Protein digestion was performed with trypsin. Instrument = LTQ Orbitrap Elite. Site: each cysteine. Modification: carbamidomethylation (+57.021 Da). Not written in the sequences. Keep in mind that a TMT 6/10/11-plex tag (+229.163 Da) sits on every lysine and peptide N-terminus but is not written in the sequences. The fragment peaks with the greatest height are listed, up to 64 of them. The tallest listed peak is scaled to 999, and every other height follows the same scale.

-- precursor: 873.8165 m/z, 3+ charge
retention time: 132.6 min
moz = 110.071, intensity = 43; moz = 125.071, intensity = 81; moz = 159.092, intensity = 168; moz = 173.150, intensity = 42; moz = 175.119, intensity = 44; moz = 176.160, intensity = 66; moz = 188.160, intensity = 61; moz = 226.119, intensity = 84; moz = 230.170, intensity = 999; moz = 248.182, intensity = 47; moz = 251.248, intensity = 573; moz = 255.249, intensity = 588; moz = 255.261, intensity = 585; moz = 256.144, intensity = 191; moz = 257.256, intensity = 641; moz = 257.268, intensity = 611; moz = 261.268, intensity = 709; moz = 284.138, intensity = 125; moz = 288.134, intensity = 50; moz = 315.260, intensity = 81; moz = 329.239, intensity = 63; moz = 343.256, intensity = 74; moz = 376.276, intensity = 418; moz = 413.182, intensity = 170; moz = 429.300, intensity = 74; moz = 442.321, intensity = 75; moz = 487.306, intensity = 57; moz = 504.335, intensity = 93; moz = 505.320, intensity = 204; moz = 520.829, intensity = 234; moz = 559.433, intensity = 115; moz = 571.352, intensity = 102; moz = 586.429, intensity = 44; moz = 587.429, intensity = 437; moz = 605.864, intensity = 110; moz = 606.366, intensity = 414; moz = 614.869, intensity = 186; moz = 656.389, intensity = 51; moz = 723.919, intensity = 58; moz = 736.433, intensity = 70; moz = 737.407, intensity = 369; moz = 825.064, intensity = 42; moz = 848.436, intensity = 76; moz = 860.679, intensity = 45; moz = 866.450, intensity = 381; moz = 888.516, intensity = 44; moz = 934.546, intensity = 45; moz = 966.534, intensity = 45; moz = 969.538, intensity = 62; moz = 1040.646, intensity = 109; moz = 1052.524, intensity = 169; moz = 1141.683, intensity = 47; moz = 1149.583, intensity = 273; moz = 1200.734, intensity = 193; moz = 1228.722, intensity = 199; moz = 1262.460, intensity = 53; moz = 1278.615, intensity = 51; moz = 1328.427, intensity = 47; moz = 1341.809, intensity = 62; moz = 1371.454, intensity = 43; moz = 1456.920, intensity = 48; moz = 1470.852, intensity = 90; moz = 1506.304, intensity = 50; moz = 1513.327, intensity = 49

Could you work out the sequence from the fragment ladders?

A neutral mass of 2618.428 Da follows from the precursor at m/z 873.8165 with charge 3+.

For the y series, read from the C-terminus and start from water plus a proton (19.018):
y1 376.276: +357.258 = K(+229.16)
y2 505.320: +129.044 = E
y3 606.366: +101.046 = T
y4 737.407: +131.041 = M
y5 866.450: +129.043 = E
y6 1052.524: +186.074 = W
y7 1149.583: +97.059 = P
y8 1278.615: +129.032 = E
Interval from the last y ion to the full peptide (MH+): 1340.82 = a gap (residues unknown)

b ions: N-terminus first, starting mass one proton (1.007):
b1 587.429: +586.422 = K(+229.16) with the terminal +229.16
b? 1040.646: +453.217 = a gap (residues unknown)
b? 1141.683: +101.037 = T
b? 1228.722: +87.039 = S
b? 1341.809: +113.087 = L/I
b? 1470.852: +129.043 = E

Partial sequence: K<gap 453.217>TSLEPWEMTEK. Any L could be I.

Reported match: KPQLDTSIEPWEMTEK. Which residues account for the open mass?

453.217 = PQLD (calculated 453.222)
Total: 2618.423 Da calculated, 2618.428 Da from the precursor.

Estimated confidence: 99%
Peak annotations: 376.276 is y1; 505.320 is y2; 606.366 is y3; 737.407 is y4; 866.450 is y5; 1052.524 is y6; 1149.583 is y7; 1278.615 is y8; 587.429 is b1; 1040.646 is b5; 520.829 is b5 2+; 1141.683 is b6; 571.352 is b6 2+; 1228.722 is b7; 614.869 is b7 2+; 1341.809 is b8; 1470.852 is b9; 487.306 is y2-H2O; 848.436 is y5-H2O; 605.864 is b7-H2O 2+; 559.433 is a1; 1200.734 is a7; 413.182 is internal-EPW; 159.092 is imm W; 230.170 is cleaved tag